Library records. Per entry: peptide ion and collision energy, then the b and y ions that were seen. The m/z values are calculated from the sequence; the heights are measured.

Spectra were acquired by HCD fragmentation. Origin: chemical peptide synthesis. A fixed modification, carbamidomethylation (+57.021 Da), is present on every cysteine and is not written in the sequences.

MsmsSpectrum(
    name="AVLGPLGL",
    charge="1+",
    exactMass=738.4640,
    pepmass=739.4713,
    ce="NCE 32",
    peaks=[
    (171.113, 17, "b2"),
    (284.197, 5, "b3"),
    (302.207, 6, "y3"),
    (341.218, 12, "b4"),
    (399.260, 100, "y4"),
    (438.271, 40, "b5"),
    (456.282, 79, "y5"),
    (551.355, 24, "b6"),
    (569.366, 42, "y6"),
    (608.377, 7, "b7")
]
)

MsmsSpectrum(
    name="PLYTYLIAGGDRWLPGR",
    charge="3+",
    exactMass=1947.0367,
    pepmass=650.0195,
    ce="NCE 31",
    peaks=[
    (175.119, 4, "y1"),
    (211.144, 34, "b2"),
    (329.193, 6, "y3"),
    (374.207, 7, "b3"),
    (392.732, 7, "y6²⁺"),
    (442.277, 1, "y4"),
    (475.255, 3, "b4"),
    (507.267, 4, "y9²⁺"),
    (542.786, 8, "y10²⁺"),
    (599.328, 15, "y11²⁺"),
    (628.357, 2, "y5"),
    (638.318, 1, "b5"),
    (655.870, 21, "y12²⁺"),
    (737.402, 26, "y13²⁺"),
    (751.403, 2, "b6"),
    (784.458, 3, "y6"),
    (787.926, 45, "y14²⁺"),
    (869.457, 100, "y15²⁺"),
    (925.999, 28, "y16²⁺")
]
)

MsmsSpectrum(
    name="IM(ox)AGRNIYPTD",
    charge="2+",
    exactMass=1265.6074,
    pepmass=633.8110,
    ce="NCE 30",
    peaks=[
    (235.092, 10, "y2"),
    (261.127, 9, "b2"),
    (330.168, 4, "b6²⁺"),
    (332.145, 86, "y3"),
    (386.710, 15, "b7²⁺"),
    (468.242, 7, "b8²⁺"),
    (495.209, 11, "y4"),
    (659.329, 8, "b6"),
    (772.413, 24, "b7"),
    (935.477, 100, "b8"),
    (1006.495, 21, "y9"),
    (1153.531, 6, "y10")
]
)

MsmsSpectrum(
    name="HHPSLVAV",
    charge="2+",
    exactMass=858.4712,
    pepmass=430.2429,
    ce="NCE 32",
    peaks=[
    (118.086, 43, "y1"),
    (189.123, 43, "y2"),
    (230.109, 7, "b4²⁺"),
    (275.125, 100, "b2"),
    (286.651, 6, "b5²⁺"),
    (336.185, 4, "b6²⁺"),
    (459.210, 16, "b4"),
    (488.308, 1, "y5"),
    (572.294, 59, "b5"),
    (671.362, 31, "b6"),
    (742.399, 9, "b7")
]
)

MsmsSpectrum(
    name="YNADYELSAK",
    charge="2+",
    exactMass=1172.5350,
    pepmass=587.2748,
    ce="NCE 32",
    peaks=[
    (147.113, 15, "y1"),
    (218.150, 18, "y2"),
    (278.114, 79, "b2"),
    (305.182, 56, "y3"),
    (349.151, 10, "b3"),
    (355.690, 1, "y6²⁺"),
    (418.266, 42, "y4"),
    (464.178, 5, "b4"),
    (547.309, 30, "y5"),
    (710.372, 69, "y6"),
    (825.399, 50, "y7"),
    (896.436, 100, "y8"),
    (1010.479, 42, "y9")
]
)

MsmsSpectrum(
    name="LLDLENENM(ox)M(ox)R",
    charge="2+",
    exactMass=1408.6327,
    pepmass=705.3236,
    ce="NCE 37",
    peaks=[
    (175.119, 14, "y1"),
    (227.175, 53, "b2"),
    (322.154, 8, "y2"),
    (342.202, 100, "b3"),
    (469.190, 6, "y3"),
    (583.233, 13, "y4"),
    (712.275, 8, "y5"),
    (826.318, 16, "y6"),
    (941.457, 10, "b8"),
    (955.361, 11, "y7"),
    (1068.445, 4, "y8"),
    (1183.472, 7, "y9")
]
)